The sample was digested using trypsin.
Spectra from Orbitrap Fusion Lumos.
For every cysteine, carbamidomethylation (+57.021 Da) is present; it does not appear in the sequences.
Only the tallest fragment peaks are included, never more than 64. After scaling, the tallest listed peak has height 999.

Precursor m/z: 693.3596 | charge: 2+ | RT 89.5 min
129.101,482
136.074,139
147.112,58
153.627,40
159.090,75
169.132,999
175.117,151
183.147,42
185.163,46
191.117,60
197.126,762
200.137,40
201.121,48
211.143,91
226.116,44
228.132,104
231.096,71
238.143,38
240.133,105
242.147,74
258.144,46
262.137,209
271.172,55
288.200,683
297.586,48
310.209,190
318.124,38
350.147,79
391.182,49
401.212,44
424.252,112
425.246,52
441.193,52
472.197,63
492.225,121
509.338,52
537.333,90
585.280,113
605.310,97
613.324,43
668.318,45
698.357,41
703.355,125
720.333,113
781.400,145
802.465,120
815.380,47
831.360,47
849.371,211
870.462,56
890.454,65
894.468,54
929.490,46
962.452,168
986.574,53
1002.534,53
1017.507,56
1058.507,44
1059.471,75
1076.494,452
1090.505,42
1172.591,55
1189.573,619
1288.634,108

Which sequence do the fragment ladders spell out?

Charge 2+ and m/z 693.3596 put the neutral mass of the precursor at 1384.705 Da.

Beginning at water plus a proton (19.018), read the y ions from the C-terminus:
y2 262.137: +243.119 = a gap, perhaps D + K, or G + W, or R + S
y3 391.182: +129.045 = E
y4 492.225: +101.043 = T
y5 605.310: +113.085 = L/I
y6 720.333: +115.023 = D
y7 849.371: +129.038 = E
y8 962.452: +113.081 = L/I
y9 1076.494: +114.042 = N
y10 1189.573: +113.079 = L/I
y11 1288.634: +99.061 = V
Beyond the last y ion, up to the whole peptide (MH+): 97.08 = P

Beginning at a proton (1.007), read the b ions from the N-terminus:
b2 197.126: +196.119 = a gap, perhaps P + V
b3 310.209: +113.083 = L/I
b4 424.252: +114.043 = N
b5 537.333: +113.081 = L/I
b7 781.400: +244.067 = a gap, perhaps D + E
b8 894.468: +113.068 = L/I

These steps get as far as PVLNLEDLTE[gap 243.119], leaving the gaps open. L is written for L/I.

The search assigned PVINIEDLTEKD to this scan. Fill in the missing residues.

The gap of 243.119 is KD, calculated 243.122.
Whole peptide: calculated 1384.709 Da, measured 1384.705.

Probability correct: 99%
Labelled peaks:
* 262.137 = y(2)
* 391.182 = y(3)
* 492.225 = y(4)
* 605.310 = y(5)
* 720.333 = y(6)
* 849.371 = y(7)
* 962.452 = y(8)
* 1076.494 = y(9)
* 1189.573 = y(10)
* 1288.634 = y(11)
* 197.126 = b(2)
* 310.209 = b(3)
* 424.252 = b(4)
* 537.333 = b(5)
* 781.400 = b(7)
* 894.468 = b(8)
* 831.360 = y(7)-H2O
* 1059.471 = y(9)-NH3
* 169.132 = a(2)
* 509.338 = a(5)
* 200.137 = internal IN-CO
* 228.132 = internal IN
* 231.096 = internal TE
* 240.133 = internal EK-H2O
* 258.144 = internal EK
* 472.197 = internal NIED